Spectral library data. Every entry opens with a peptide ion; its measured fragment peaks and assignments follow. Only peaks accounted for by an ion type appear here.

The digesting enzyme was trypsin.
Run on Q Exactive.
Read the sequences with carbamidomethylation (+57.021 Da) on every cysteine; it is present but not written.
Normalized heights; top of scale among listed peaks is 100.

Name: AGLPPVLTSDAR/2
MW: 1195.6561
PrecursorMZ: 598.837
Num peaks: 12
175.119 68 y1
246.156 61 y2
339.202 7 b4
407.264 5 internal LPPV
429.737 25 y8^2
478.263 100 y9^2
549.261 14 y5
645.323 11 y6-17
662.346 23 y6
761.418 9 y7
858.467 46 y8
955.521 17 y9
P(correct): 0.99

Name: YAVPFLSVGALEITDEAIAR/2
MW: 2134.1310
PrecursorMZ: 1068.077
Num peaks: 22
136.075 11 Imm-Y
175.119 11 y1
185.127 6 internal AL
207.113 6 a2
215.138 6 internal IT
217.133 12 internal PF-28
235.107 21 b2
245.128 39 internal PF
358.212 35 internal PFL
445.243 9 internal PFLS
559.319 11 y5
775.393 17 y7
888.478 18 y8
1017.517 30 y9
1130.602 32 y10
1201.641 11 y11
1258.662 100 y12
1357.720 15 y13
1358.734 19 y13+i
1444.765 61 y14
1557.847 9 y15
1801.960 9 y17
P(correct): 0.99

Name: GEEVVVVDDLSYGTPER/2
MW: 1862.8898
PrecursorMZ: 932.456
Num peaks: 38
136.076 15 Imm-Y
159.077 17 a2
171.149 8 internal VV-28
175.119 29 y1
183.113 10 internal LS-18
187.071 48 b2
199.144 9 internal VV
201.123 13 internal LS
227.102 6 internal PE
229.118 16 internal EV
298.212 6 internal VVV
310.176 7 internal EVV-18
316.114 61 b3
328.187 9 internal EVV
384.187 5 y3-17
387.187 15 a4
397.172 9 b4-18
401.214 25 y3
415.182 49 b4
486.257 14 a5
496.240 7 b5-18
502.264 10 y4
514.251 36 b5
559.283 20 y5
585.324 6 a6
613.318 15 b6
722.345 15 y6
809.378 30 y7
922.462 33 y8
1037.491 34 y9
1134.508 3 y10-18
1152.516 78 y10
1233.577 3 y11-18
1251.585 100 y11
1332.644 5 y12-18
1350.654 96 y12
1431.706 5 y13-18
1449.722 42 y13
P(correct): 0.99